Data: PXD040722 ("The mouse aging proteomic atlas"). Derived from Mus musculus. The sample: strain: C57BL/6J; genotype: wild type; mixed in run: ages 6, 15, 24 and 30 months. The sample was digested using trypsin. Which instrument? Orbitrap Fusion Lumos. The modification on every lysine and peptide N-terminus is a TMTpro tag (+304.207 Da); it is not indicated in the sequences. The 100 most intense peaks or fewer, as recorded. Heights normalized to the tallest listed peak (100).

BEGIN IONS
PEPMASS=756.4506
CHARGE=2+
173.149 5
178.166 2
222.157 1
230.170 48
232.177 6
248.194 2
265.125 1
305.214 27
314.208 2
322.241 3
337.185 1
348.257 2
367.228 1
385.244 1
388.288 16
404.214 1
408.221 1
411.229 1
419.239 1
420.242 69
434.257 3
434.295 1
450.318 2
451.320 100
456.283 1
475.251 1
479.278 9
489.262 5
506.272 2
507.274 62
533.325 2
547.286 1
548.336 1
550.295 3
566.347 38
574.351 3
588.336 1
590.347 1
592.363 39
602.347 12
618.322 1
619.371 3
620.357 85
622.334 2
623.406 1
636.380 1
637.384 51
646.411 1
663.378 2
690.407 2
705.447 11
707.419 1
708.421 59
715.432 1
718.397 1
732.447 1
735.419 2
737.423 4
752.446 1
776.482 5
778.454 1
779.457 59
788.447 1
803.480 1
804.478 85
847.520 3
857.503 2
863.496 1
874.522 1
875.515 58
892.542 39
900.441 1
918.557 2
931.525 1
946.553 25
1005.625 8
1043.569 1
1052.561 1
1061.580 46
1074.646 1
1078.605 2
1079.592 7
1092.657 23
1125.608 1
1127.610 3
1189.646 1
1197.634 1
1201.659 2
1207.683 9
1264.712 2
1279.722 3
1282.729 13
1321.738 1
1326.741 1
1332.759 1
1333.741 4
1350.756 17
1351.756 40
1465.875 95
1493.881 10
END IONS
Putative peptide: DSILAAADK, probability 0.99
PTMs: only the fixed ones; Molecular formula: C54[13C]14H116N12[15N]4O21; Explained intensity: 71%; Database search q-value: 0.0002; Organism: Mus musculus; Precursor neutral mass: 1510.887 Da
Marked peaks: 451.32 (y_1), 566.35 (y_2), 637.38 (y_3), 708.42 (y_4), 779.46 (y_5), 892.54 (y_6), 1005.63 (y_7), 1092.66 (y_8), 420.24 (b_1), 507.27 (b_2), 620.36 (b_3), 804.48 (b_5), 875.52 (b_6), 946.55 (b_7), 1061.58 (b_8), 434.30 (y_1-NH3), 548.34 (y_2-H2O), 619.37 (y_3-H2O), 690.41 (y_4-H2O), 1074.65 (y_8-H2O), 489.26 (b_2-H2O), 602.35 (b_3-H2O), 715.43 (b_4-H2O), 857.50 (b_6-H2O), 1043.57 (b_8-H2O), 479.28 (a_2), 592.36 (a_3), 776.48 (a_5), 847.52 (a_6), 918.56 (a_7), 314.21 (int. SIL), 385.24 (int. SILA), 305.21 (intact tag)